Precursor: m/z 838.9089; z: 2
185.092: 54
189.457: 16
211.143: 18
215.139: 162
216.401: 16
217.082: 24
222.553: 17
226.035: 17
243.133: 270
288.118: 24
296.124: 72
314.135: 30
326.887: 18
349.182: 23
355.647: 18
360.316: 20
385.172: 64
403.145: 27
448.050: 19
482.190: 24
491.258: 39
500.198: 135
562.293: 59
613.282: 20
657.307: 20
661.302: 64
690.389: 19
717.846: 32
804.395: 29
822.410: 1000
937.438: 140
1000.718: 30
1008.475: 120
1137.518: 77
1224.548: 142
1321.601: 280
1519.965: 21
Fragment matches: int(PS) 185.092; int(LP) 211.143; a2 215.139; int(SE) 217.082; b2 243.133; int(SEA) 288.118; int(PSE-H2O) 296.124; int(PSE) 314.135; y3 349.182; int(PSEA) 385.172; int(SEAD) 403.145; y5 491.258; int(PSEAD) 500.198; y6 562.293; y13^2 661.302; y14^2 717.846; y8-H2O 804.395; y8 822.410; y9 937.438; y10 1008.475; y11 1137.518; y12 1224.548; y13 1321.601
Leading candidate: LELPSEADPYAAASSR - confident
Mods: none
Calculated mass: 1675.8053 Da
Species: Chlorobaculum tepidum
Observed mass: 1675.803 Da

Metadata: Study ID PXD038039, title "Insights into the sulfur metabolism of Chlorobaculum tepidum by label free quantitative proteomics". The sample originates from Chlorobaculum tepidum TLS. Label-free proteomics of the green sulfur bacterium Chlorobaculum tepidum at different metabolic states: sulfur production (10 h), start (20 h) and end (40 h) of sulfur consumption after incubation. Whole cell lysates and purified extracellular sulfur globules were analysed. Experimental condition: material: whole cell lysate; time: 40 hours post incubation. The peptides come from proteins digested with trypsin. The technique used to fragment the peptides was HCD.